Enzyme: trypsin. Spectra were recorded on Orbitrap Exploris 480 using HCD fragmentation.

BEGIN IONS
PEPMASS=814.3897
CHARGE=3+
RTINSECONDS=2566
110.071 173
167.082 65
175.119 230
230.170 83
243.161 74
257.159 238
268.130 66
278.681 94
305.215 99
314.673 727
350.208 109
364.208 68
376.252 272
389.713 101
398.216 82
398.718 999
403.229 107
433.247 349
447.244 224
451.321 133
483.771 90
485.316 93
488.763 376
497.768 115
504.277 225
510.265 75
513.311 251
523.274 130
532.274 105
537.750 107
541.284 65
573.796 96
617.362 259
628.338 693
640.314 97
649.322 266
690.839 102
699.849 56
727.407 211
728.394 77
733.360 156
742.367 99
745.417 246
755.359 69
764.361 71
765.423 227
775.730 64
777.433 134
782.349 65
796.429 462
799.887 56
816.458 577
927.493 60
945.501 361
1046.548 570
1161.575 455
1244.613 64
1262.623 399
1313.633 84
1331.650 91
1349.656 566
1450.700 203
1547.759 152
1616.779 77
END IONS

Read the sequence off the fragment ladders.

The precursor sits at m/z 814.3897 with charge 3+, so the neutral mass is 2440.147 Da.

y ladder, read from the C-terminal end, beginning with water plus a proton (19.018):
y1 175.119: +156.101 = R
y3 403.229: +228.110 = a gap, perhaps D + L/I, or E + V, or M + P
y4 504.277: +101.048 = T
y5 617.362: +113.085 = L/I
y6 745.417: +128.055 = Q
y7 816.458: +71.041 = A
y8 945.501: +129.043 = E
y9 1046.548: +101.047 = T
y10 1161.575: +115.027 = D
y11 1262.623: +101.048 = T
y12 1349.656: +87.033 = S
y13 1450.700: +101.044 = T
y14 1547.759: +97.059 = P
Final y -> MH+: 893.40 = residues not identified by this step

b ladder (N-terminus first), start = proton (1.007):
b1 376.252: +375.245 = A with the terminal +304.21
b2 513.311: +137.059 = H
b3 628.338: +115.027 = D
b4 727.407: +99.069 = V

b 727.407 plus y 1547.759 differs from the neutral mass plus two protons by 167.00 = S(+79.97)

Reading, N- to C-terminus: [+304.2071]-AHDVS[+79.9663]PTSTDTEAQLT{228.110}R (unresolved stretches are given as masses). L = Leu or Ile.

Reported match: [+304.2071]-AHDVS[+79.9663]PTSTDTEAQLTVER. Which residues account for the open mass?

Gap 228.110 -> VE (228.111)
Peptide mass: 2440.144 Da (calculated).

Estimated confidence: very high
Assigned peaks: {"110.071": "immonium H", "175.119": "y1+", "257.159": "b2++", "305.215": "cleaved tag", "314.673": "b3++", "364.208": "b4++", "376.252": "b1+", "398.718": "b5-H3PO4++", "403.229": "y3+", "447.244": "b6-H3PO4++", "485.316": "a2+", "497.768": "b7-H3PO4++", "504.277": "y4+", "513.311": "b2+", "537.750": "b7-H2O++", "541.284": "b8-H3PO4++", "617.362": "y5+", "628.338": "b3+", "649.322": "b10-H3PO4++", "699.849": "b11-H3PO4++", "727.407": "b4+", "728.394": "y6-NH3+", "745.417": "y6+", "764.361": "b12-H3PO4++", "796.429": "b5-H3PO4+", "799.887": "b13-H3PO4++", "816.458": "y7+", "927.493": "y8-H2O+", "945.501": "y8+", "1046.548": "y9+", "1161.575": "y10+", "1244.613": "y11-H2O+", "1262.623": "y11+", "1331.650": "y12-H2O+", "1349.656": "y12+", "1450.700": "y13+", "1547.759": "y14+", "1616.779": "y15-H3PO4+"}